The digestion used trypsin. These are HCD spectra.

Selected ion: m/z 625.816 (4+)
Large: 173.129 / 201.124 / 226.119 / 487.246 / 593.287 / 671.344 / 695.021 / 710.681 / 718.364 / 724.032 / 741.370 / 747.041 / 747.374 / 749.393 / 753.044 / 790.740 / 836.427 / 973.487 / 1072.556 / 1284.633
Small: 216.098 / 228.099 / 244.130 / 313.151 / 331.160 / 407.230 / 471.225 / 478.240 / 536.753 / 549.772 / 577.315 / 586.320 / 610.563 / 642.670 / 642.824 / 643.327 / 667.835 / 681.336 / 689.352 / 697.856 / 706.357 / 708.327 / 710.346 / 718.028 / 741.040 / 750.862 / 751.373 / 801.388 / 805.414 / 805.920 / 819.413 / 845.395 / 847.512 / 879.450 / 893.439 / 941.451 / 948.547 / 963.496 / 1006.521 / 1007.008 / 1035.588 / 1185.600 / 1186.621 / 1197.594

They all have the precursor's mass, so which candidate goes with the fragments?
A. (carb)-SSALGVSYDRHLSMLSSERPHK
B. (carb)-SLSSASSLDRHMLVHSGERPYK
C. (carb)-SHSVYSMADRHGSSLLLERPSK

Answer: B ((carb)-SLSSASSLDRHMLVHSGERPYK).

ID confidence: 0.99
Interpreted peaks:
* 407.230 = y3 +PYK
* 749.393 = y6 +GER
* 836.427 = y7 +S
* 973.487 = y8 +H
* 487.246 = y8^2+
* 1072.556 = y9 +V
* 671.344 = y17^3+
* 695.021 = y18^3+ +A
* 724.032 = y19^3+ +S
* 753.044 = y20^3+ +S
* 1185.600 = y21^2+ +L
* 790.740 = y21^3+
* 244.130 = b2 +(carb)-SL
* 331.160 = b3 +S
* 478.240 = y8-H2O^2+
* 718.364 = y12-H2O^2+
* 226.119 = b2-H2O
* 313.151 = b3-H2O
* 471.225 = b5-H2O
* 173.129 = internal LS-CO
* 201.124 = internal LS